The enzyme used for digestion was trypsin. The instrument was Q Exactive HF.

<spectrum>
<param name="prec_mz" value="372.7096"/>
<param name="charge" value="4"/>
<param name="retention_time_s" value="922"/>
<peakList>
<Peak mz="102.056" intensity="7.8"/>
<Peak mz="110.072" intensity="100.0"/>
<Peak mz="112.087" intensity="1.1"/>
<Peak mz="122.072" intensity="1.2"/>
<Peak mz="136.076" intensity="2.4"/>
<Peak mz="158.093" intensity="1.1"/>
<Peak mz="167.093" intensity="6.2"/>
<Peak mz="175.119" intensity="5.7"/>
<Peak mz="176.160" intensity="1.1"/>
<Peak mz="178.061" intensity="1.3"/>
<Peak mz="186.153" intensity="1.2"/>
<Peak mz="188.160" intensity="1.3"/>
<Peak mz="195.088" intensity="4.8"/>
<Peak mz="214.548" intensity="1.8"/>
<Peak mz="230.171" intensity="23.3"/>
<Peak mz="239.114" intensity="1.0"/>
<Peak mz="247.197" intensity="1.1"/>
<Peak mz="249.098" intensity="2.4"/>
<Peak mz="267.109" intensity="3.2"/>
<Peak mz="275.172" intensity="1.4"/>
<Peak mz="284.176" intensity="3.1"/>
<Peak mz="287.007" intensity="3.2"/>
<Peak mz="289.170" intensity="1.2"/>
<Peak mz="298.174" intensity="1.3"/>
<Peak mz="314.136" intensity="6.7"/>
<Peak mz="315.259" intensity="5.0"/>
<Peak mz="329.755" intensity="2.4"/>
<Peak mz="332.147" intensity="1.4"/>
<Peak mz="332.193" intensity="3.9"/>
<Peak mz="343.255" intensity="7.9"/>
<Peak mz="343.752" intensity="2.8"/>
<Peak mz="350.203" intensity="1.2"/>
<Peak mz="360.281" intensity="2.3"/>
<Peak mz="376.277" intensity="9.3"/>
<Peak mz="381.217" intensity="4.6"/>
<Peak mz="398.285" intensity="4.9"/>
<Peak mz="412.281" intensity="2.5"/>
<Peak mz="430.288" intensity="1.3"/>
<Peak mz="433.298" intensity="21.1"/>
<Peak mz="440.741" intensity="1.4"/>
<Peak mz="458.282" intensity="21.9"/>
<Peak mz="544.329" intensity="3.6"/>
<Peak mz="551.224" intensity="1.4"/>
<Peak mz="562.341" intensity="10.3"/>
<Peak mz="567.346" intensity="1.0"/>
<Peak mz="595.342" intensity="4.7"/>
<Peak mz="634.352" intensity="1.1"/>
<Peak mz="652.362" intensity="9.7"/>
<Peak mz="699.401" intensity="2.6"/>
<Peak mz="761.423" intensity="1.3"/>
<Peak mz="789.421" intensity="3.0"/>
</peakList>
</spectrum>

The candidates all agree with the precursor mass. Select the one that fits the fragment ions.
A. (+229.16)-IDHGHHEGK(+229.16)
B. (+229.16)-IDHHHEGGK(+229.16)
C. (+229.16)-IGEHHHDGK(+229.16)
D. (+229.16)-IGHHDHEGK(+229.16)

A
Matched fragment ions of the b and y series: 11 for A, 6 for B, 3 for C and 7 for D.

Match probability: 99%
Annotation: y1 = 376.277, y2 = 433.298, y3 = 562.341, y4 = 699.401, y4^2+ = 350.203, b1 = 343.255, b2 = 458.282, b3 = 595.342, b3^2+ = 298.174, b4 = 652.362, b5 = 789.421, y3-H2O = 544.329, b3-H2O^2+ = 289.170, b4-H2O = 634.352, a1 = 315.259, a2 = 430.288, a3 = 567.346, a5 = 761.423, internal-HG-CO = 167.093, internal-HG = 195.088, internal-HE-CO = 239.114, internal-HE-H2O = 249.098, internal-HE = 267.109, internal-HGH = 332.147, E immonium = 102.056, H immonium = 110.072, intact tag = 230.171